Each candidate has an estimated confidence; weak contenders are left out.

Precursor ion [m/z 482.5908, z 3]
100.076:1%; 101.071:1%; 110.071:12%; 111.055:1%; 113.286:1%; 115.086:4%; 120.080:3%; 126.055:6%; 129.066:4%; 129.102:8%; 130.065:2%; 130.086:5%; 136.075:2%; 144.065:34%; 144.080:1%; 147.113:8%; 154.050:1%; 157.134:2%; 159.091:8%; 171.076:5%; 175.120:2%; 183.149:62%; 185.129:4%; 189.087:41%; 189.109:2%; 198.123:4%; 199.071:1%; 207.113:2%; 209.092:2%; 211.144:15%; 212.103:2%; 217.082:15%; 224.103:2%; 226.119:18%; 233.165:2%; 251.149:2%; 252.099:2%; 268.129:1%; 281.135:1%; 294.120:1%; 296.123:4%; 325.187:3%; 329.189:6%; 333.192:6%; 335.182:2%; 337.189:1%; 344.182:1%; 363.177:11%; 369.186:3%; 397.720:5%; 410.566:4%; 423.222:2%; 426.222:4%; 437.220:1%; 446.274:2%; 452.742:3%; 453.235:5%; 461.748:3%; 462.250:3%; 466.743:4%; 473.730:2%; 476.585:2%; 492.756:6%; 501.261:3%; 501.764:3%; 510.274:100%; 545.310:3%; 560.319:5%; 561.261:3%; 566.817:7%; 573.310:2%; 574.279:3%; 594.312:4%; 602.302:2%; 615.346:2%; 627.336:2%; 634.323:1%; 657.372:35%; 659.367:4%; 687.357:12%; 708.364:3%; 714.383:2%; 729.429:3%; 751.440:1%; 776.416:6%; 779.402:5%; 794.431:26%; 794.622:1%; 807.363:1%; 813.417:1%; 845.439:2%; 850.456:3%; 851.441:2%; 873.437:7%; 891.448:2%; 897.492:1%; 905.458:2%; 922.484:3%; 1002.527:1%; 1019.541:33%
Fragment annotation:
147.113 → y1 +K
333.192 → y2 +W
446.274 → y3 +L
560.319 → y4 +N
657.372 → y5 +P
329.189 → y5++
794.431 → y6 +H
397.720 → y6++
922.484 → y7 +Q
461.748 → y7++
1019.541 → y8 +P
510.274 → y8++
566.817 → y9++ +I
615.346 → y10++ +P
410.566 → y10+++
217.082 → b2 +DT
129.102 → y1-H2O
130.086 → y1-NH3
905.458 → y7-NH3
453.235 → y7-NH3++
501.764 → y8-NH3++
199.071 → b2-H2O
296.123 → b3-H2O
634.323 → b6-H2O
189.087 → a2
476.585 → parent-H2O+++
183.149 → internal PI-CO
198.123 → internal PQ-CO
211.144 → internal PI
212.103 → internal PN
226.119 → internal PQ
325.187 → internal PNL
363.177 → internal PQH
573.310 → internal PIPQH
687.357 → internal PQHPNL
101.071 → immonium Q
110.071 → immonium H
159.091 → immonium W
462.250 → y7++ 13C
Rank 1: DTPIPQHPNLWK - almost certain, 99%
Modified residues: none; Chemical formula: C67H100N18O18; Precursor error: +3.0 ppm; Intensity explained: 73%; Cleavages seen: 10 of 11; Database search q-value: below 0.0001; Taxon: Akkermansia muciniphila; Order not fixed by the main ion series: D1-T2

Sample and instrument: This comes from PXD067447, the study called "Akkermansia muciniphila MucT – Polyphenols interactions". This sample is of Akkermansia muciniphila ATCC BAA-835 origin. Sample details: strain: MucT (ATCC BAA-835); material: cells; medium: basal medium; treatment: vehicle control; time: 12 h. Protease used: trypsin. The measurements used Orbitrap Exploris 480 as the mass spectrometer and HCD for fragmentation.